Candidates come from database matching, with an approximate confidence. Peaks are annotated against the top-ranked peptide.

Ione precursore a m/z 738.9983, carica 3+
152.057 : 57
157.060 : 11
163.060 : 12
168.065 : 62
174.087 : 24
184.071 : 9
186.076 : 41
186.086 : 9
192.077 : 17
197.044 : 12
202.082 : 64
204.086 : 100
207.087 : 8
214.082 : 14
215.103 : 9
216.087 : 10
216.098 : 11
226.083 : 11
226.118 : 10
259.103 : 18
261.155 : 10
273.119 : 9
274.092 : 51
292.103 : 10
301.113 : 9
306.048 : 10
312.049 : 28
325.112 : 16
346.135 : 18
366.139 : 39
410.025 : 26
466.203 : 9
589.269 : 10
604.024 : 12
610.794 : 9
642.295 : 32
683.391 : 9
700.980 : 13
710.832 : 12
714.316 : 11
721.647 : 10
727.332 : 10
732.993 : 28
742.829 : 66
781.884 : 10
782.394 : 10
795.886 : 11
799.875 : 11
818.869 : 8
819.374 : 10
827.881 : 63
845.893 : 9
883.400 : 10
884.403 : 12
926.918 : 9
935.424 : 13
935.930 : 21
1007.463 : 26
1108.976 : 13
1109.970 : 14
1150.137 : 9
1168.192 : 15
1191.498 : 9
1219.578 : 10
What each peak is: 742.829 y15 2+; 202.082 b2; 827.881 y17 2+; 642.295 y12 2+; 732.993 precursor-H2O 3+; 174.087 a2; 935.930 y19 2+ M+1; 259.103 b3; 346.135 b4; 935.424 y19 2+; 700.980 y22 3+; 710.832 y15-CH4SO 2+; 714.316 y14 2+; 795.886 y17-CH4SO 2+; 883.400 y18-NH3 2+; 819.374 y17-NH3 2+; 1219.578 y12-CH4SO; 261.155 y2; 926.918 y19-NH3 2+; 273.119 internal SQG; 184.071 b2-H2O; 466.203 internal PGSHS; 818.869 y17-H2O 2+
Leading candidate: NSGSSQGLGGSPGSHSHTTM[Oxidation]ANK
Match probability: 90%
PTMs: oxidation on M20
Formula: C86H139N31O36S
Calculated mass: 2213.9720 Da
Intensity explained: 38%
Order not fixed by the main ion series: S5-Q6, G7-L8, G10-S11, P12-A21, N22-K23

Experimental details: The digest was prepared with trypsin. Method used for fragmentation: HCD.